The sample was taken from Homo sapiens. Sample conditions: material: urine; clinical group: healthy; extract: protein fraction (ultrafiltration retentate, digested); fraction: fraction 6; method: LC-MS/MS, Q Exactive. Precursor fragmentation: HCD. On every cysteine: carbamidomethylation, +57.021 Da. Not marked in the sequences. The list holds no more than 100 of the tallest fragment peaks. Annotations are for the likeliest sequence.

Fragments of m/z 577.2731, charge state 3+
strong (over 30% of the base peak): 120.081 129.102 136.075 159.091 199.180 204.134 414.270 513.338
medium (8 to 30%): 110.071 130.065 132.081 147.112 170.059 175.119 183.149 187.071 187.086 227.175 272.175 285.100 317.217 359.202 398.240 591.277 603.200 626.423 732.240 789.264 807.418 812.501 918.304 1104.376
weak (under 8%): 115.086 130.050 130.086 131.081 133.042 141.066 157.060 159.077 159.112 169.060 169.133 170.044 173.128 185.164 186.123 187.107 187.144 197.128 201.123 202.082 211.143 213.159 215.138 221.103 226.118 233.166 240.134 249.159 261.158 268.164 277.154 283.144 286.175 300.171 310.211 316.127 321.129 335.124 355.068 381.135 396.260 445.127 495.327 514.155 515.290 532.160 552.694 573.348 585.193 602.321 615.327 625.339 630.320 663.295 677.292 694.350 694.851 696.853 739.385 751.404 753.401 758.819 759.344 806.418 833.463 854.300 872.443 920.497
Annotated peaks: 147.112 is y1 | 204.134 is y2 | 317.217 is y3 | 159.112 is y3++ | 414.270 is y4 | 513.338 is y5 | 626.423 is y6 | 812.501 is y7 | 285.100 is b2 | 445.127 is b3 | 532.160 is b4 | 603.200 is b5 | 732.240 is b6 | 789.264 is b7 | 918.304 is b8 | 1104.376 is b9 | 552.694 is b9++ | 129.102 is y1-H2O | 130.086 is y1-NH3 | 186.123 is y2-H2O | 187.107 is y2-NH3 | 396.260 is y4-H2O | 398.240 is y7-NH3++ | 221.103 is b2-CH4SO | 381.135 is b3-CH4SO | 514.155 is b4-H2O | 585.193 is b5-H2O | 131.081 is int SA-CO | 141.066 is int SA-H2O | 159.077 is int SA | 169.060 is int EG-H2O | 169.133 is int VP-CO | 183.149 is int PI-CO | 185.164 is int LV-CO | 187.071 is int EG | 197.128 is int VP | 211.143 is int PI | 213.159 is int LV | 268.164 is int PIG | 272.175 is int WL-CO | 300.171 is int WL | 310.211 is int LVP | 316.127 is int EW | 110.071 is imm H | 133.042 is imm C(cam) | 159.091 is imm W
Peptide call: M(+15.99)HCSAEGEWLVPIGK
Confidence: almost certain
PTMs: oxidation on M1; Calculated monoisotopic mass: 1728.7964 Da; Share of listed intensity explained: 60%; Bond coverage: 13 of 14; Order not shown by the fragments: M1-H2